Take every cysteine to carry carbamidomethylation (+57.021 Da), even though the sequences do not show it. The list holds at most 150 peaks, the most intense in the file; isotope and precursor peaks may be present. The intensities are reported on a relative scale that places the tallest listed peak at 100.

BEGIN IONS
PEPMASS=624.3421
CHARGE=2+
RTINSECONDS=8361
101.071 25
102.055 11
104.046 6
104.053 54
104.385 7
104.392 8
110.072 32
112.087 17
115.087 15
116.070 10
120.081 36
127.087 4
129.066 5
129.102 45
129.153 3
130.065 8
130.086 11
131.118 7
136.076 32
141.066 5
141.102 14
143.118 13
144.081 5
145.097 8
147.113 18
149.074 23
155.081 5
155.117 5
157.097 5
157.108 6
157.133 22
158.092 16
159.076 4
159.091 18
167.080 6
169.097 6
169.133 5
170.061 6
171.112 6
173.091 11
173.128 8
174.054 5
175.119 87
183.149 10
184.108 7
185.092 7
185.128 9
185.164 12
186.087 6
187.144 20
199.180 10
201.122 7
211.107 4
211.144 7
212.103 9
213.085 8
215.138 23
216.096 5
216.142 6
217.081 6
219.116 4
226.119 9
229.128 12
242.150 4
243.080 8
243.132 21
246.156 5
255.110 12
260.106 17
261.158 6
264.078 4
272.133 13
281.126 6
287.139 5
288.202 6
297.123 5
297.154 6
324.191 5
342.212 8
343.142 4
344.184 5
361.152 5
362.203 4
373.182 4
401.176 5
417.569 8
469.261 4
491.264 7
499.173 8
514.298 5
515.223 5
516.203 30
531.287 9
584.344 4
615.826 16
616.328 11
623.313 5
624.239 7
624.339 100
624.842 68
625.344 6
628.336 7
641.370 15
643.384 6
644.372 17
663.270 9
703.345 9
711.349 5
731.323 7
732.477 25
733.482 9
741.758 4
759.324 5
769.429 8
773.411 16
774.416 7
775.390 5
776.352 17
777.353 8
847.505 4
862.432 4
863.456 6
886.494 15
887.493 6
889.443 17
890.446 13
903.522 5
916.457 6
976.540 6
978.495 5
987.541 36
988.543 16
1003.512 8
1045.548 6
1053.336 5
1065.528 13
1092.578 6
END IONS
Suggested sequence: RDEDFLIIAR - 99%
PTMs: none
Error: +2.1 ppm
Backbone bonds with an ion: 8 of 9
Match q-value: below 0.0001
Residues whose order the peaks leave open: R1-D2
Peak annotations: [(102.055, "imm. E"), (112.087, "imm. R-NH3"), (120.081, "imm. F"), (157.108, "y1-H2O"), (158.092, "y1-NH3"), (175.119, "y1"), (229.128, "y2-NH3"), (246.156, "y2"), (255.110, "b2-NH3"), (272.133, "b2"), (342.212, "y3-NH3"), (373.182, "a3"), (401.176, "b3"), (499.173, "b4-NH3"), (516.203, "b4"), (615.826, "parent-NH3 2+"), (616.328, "parent-NH3 2+ M+1"), (624.339, "parent 2+"), (624.842, "parent 2+ M+1"), (625.344, "parent 2+ M+2"), (663.270, "b5"), (732.477, "y6"), (733.482, "y6 M+1"), (759.324, "b6-NH3"), (776.352, "b6"), (777.353, "b6 M+1"), (847.505, "y7"), (889.443, "b7"), (890.446, "b7 M+1"), (976.540, "y8")]
Likely co-fragmented peptide: MQTLELINER (2+, m/z 623.83): b2 260.106, b3 361.152, y4 531.287, y5 644.372, y6 773.411, y7 886.494, y8 987.541

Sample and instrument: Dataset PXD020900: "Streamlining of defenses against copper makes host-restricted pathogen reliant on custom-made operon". Species sampled: Bordetella bronchiseptica. The sample: material: cells; medium: Stainer-Scholte medium. Proteins were subjected to digestion with trypsin. The measurements were made on Q Exactive.